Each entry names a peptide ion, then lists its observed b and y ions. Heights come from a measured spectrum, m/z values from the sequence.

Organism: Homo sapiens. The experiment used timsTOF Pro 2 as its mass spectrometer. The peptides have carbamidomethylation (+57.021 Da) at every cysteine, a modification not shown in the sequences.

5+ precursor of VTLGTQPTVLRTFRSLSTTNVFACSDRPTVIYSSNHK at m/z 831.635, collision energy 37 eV
[201.123]=43 "b2"
[284.172]=42 "y2"
[368.175]=61 "y6++"
[371.229]=49 "b4"
[398.215]=46 "y3"
[424.717]=65 "y7++"
[472.277]=48 "b5"
[572.279]=23 "y5"
[600.335]=37 "b6"
[651.352]=67 "y11++"
[708.865]=49 "y12++"
[735.342]=64 "y6"
[752.381]=71 "y13++"
[832.396]=87 "y14++"
[848.426]=10 "y7"
[867.915]=100 "y15++"
[929.531]=68 "b17++"
[941.449]=75 "y16++"
[947.495]=47 "y8"
[980.055]=53 "b18++"
[990.983]=60 "y17++"
[1030.579]=53 "b19++"
[1048.005]=56 "y18++"
[1087.600]=59 "b20++"
[1137.134]=93 "b21++"
[1145.595]=37 "y10"
[1210.668]=11 "b22++"
[1246.187]=31 "b23++"

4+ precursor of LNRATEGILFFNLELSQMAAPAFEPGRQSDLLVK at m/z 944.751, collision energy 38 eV
[484.780]=67 "b9++"
[556.320]=34 "b5"
[556.825]=76 "y10++"
[558.314]=56 "b10++"
[631.848]=63 "b11++"
[685.363]=50 "b6"
[688.870]=55 "b12++"
[730.399]=32 "y13++"
[742.384]=20 "b7"
[745.412]=57 "b13++"
[778.925]=52 "y14++"
[809.933]=75 "b14++"
[814.444]=42 "y15++"
[849.962]=100 "y16++"
[855.468]=30 "b8"
[866.475]=66 "b15++"
[909.991]=34 "b16++"
[915.483]=51 "y17++"
[968.552]=50 "b9"
[974.020]=79 "b17++"
[979.512]=58 "y18++"
[1023.028]=52 "y19++"
[1039.541]=41 "b18++"
[1075.059]=50 "b19++"
[1079.570]=71 "y20++"
[1110.578]=25 "b20++"
[1115.621]=16 "b10"
[1144.091]=61 "y21++"
[1200.633]=79 "y22++"
[1257.655]=59 "y23++"
[1262.689]=23 "b11"
[1331.189]=30 "y24++"
[1332.678]=46 "b24++"
[1376.732]=30 "b12"
[1404.723]=42 "y25++"
[1459.790]=5 "y13"
[1489.816]=18 "b13"

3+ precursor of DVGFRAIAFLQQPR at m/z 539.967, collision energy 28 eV
[215.103]=18 "b2"
[272.172]=20 "y2"
[400.230]=9 "y3"
[415.730]=20 "b8++"
[430.243]=23 "y7++"
[528.289]=27 "y4"
[600.354]=22 "y10++"
[641.373]=15 "y5"
[646.331]=19 "b6"
[673.864]=25 "b12++"
[702.399]=100 "y12++"
[751.933]=27 "y13++"
[759.415]=11 "b7"
[788.441]=4 "y6"
[830.452]=17 "b8"
[859.478]=18 "y7"
[972.562]=16 "y8"
[977.520]=29 "b9"
[1090.604]=10 "b10"

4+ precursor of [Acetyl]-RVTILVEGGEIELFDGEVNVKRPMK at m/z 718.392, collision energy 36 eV
[200.121]=5 "b3++"
[427.261]=100 "b7++"
[625.403]=40 "b5"
[831.438]=35 "y14++"
[853.514]=60 "b7"
[887.980]=71 "y15++"
[910.536]=50 "b8"
[952.501]=56 "y16++"
[967.557]=34 "b9"
[1096.600]=52 "b10"
[1209.684]=47 "b11"

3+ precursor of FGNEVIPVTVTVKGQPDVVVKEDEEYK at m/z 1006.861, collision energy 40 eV
[319.140]=59 "b3"
[448.183]=90 "b4"
[470.717]=70 "y7++"
[547.251]=61 "b5"
[660.335]=41 "b6"
[891.475]=99 "b17++"
[940.426]=35 "y7"
[982.005]=100 "y17++"
[1056.572]=47 "b10"
[1138.563]=36 "y9"
[1180.123]=67 "y21++"
[1236.665]=58 "y22++"
[1237.631]=57 "y10"
[1286.199]=75 "y23++"
[1449.711]=20 "y12"
[1569.864]=30 "b15"

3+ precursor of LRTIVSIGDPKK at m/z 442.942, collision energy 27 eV
[275.208]=28 "y2"
[292.200]=21 "b5++"
[371.240]=16 "b3"
[372.261]=48 "y3"
[484.324]=41 "b4"
[487.287]=14 "y4"
[544.309]=100 "y5"
[583.393]=31 "b5"
[657.393]=30 "y6"
[670.425]=71 "b6"
[744.425]=27 "y7"
[843.493]=24 "y8"
[956.578]=10 "y9"

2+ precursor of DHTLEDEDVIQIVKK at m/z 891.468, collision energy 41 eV
[253.093]=52 "b2"
[354.141]=72 "b3"
[374.276]=100 "y3"
[596.267]=81 "b5"
[711.294]=22 "b6"
[827.571]=32 "y7"
[840.337]=61 "b7"
[942.598]=41 "y8"
[955.364]=16 "b8"
[1167.516]=35 "b10"
[1186.668]=37 "y10"
[1315.710]=51 "y11"
[1408.659]=47 "b12"
[1529.842]=41 "y13"

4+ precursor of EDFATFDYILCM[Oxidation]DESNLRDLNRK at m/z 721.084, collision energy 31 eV
[564.230]=67 "b5"
[622.839]=86 "y10++"
[680.352]=85 "y11++"
[753.870]=73 "y12++"
[826.325]=14 "b7"
[833.885]=100 "y13++"
[890.427]=46 "y14++"
[989.389]=53 "b8"
[1086.015]=7 "y17++"

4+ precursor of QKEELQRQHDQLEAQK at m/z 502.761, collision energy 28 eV
[257.161]=72 "b2"
[275.171]=67 "y2"
[346.208]=41 "y3"
[475.251]=68 "y4"
[548.773]=75 "y9++"
[588.335]=99 "y5"
[626.823]=7 "y10++"
[690.853]=100 "y11++"
[716.394]=48 "y6"
[831.421]=42 "y7"

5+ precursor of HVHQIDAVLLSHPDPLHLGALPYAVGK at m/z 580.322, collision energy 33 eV
[237.135]=26 "b2"
[303.203]=44 "y3"
[308.172]=5 "b5++"
[317.682]=42 "y6++"
[365.685]=42 "b6++"
[374.194]=48 "b3"
[374.240]=27 "y4"
[401.204]=14 "b7++"
[450.738]=33 "b8++"
[502.252]=33 "b4"
[537.303]=21 "y5"
[563.324]=40 "y11++"
[563.822]=38 "b10++"
[607.338]=27 "b11++"
[615.336]=29 "b5"
[634.356]=100 "y6"
[668.393]=34 "y13++"
[675.867]=33 "b12++"
[730.363]=25 "b6"
[747.440]=20 "y7"
[774.433]=23 "y15++"
[781.907]=33 "b14++"
[801.400]=36 "b7"
[818.477]=25 "y8"
[830.434]=32 "b15++"
[842.962]=28 "y16++"
[875.499]=18 "y9"
[886.478]=25 "y17++"
[886.976]=20 "b16++"
[900.469]=15 "b8"
[943.020]=25 "y18++"
[955.505]=25 "b17++"
[988.583]=18 "y10"
[999.562]=31 "y19++"
[1013.553]=32 "b9"
[1125.641]=16 "y11"
[1126.637]=20 "b10"
[1132.619]=7 "b21++"
[1213.669]=3 "b11"
[1335.778]=18 "y13"

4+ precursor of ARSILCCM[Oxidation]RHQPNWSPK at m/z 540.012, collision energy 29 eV
[228.146]=32 "b2"
[244.166]=67 "y2"
[259.142]=57 "y4++"
[271.176]=77 "b5++"
[315.178]=40 "b3"
[316.164]=39 "y5++"
[331.198]=79 "y3"
[364.690]=44 "y6++"
[428.262]=100 "b4"
[497.249]=36 "y8++"
[517.277]=43 "y4"
[541.346]=28 "b5"
[575.299]=47 "y9++"
[582.775]=47 "b9++"
[631.320]=62 "y5"
[651.305]=88 "b10++"
[701.376]=35 "b6"
[715.334]=52 "b11++"
[728.373]=82 "y6"
[728.832]=34 "y11++"
[808.848]=45 "y12++"
[820.882]=52 "b13++"
[856.431]=17 "y7"
[861.407]=37 "b7"
[957.438]=41 "b15++"
[1164.543]=38 "b9"